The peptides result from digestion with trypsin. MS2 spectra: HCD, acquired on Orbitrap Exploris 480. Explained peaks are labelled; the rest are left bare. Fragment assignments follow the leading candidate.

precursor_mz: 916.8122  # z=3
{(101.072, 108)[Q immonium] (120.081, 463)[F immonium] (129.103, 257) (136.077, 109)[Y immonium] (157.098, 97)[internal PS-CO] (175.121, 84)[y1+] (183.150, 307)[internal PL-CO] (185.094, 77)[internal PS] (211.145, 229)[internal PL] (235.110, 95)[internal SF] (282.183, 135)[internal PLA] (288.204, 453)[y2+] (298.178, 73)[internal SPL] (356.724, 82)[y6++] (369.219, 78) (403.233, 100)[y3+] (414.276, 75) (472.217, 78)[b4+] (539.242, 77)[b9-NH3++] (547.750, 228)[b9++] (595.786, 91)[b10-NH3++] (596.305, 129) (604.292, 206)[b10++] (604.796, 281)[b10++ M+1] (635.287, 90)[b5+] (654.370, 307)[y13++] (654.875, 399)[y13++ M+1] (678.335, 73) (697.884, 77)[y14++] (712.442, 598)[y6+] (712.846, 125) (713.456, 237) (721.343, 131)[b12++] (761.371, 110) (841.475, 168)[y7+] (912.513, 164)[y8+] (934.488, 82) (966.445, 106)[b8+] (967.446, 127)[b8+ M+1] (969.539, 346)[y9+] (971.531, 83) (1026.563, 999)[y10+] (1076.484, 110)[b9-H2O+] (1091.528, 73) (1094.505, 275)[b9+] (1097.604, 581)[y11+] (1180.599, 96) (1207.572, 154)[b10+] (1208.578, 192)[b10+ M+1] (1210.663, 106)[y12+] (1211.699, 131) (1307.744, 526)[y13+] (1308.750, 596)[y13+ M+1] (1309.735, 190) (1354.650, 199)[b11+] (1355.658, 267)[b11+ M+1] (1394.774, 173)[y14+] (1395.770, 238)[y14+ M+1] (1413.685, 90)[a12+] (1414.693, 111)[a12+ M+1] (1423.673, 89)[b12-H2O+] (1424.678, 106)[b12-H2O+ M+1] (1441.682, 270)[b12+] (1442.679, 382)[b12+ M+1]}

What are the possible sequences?
- EEGRYPSFQLFSPLAGGAEPVLDLR (0.99)

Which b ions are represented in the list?
b4, b5, b8, b9, b10, b11 and b12.

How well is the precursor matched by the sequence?
Expected m/z 916.8046; deviation +8.3 ppm.

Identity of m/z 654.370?
m/z 654.370: y13++, the last 13 residues (PLAGGAEPVLDLR), charge 2+.

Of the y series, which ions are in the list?
y1, y2, y3, y6, y7, y8, y9, y10, y11, y12, y13 and y14.